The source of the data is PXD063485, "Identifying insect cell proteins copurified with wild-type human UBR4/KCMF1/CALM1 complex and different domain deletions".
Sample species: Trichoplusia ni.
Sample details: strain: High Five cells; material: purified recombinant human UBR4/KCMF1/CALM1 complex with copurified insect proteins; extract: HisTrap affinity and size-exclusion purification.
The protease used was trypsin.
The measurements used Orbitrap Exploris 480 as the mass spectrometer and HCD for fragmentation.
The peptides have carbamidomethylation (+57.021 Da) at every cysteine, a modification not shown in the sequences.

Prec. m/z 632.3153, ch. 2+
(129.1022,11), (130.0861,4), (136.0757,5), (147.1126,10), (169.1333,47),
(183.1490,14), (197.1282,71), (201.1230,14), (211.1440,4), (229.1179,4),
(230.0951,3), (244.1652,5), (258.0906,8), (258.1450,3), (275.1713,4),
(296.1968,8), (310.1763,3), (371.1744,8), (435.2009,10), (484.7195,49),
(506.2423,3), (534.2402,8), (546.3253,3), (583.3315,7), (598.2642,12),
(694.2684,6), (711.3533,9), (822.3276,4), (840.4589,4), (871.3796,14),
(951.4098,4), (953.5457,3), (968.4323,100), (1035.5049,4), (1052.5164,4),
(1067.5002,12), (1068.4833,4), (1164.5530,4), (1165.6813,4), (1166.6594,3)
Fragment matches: y1+ (147.1126); y2+ (275.1713); y3+ (435.2009); y4+ (598.2642); y5+ (711.3533); y6+ (871.3796); y7+ (968.4323); y7++ (484.7195); y8+ (1067.5002); y9+ (1164.5530); b2+ (197.1282); b3+ (296.1968); y1-H2O+ (129.1022); y1-NH3+ (130.0861); y2-NH3+ (258.1450); y7-NH3+ (951.4098); a2+ (169.1333); int. PC-CO (230.0951); int. PC (258.0906); int. PCL (371.1744); int. PCLY (534.2402); int. PCLYC (694.2684); int. PCLYCQ (822.3276); Imm-Y (136.0757)
Proposed peptide: VPVPCLYCQK [99%]
Modifications: only the fixed ones
Intensity explained: 83%
Bond coverage: 9 of 9
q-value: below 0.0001
From protein: Zinc finger protein Xfin-like (LOC113492953, A0A7E5VE32)
Taxon: Trichoplusia ni
Neutral mass: 1262.616 Da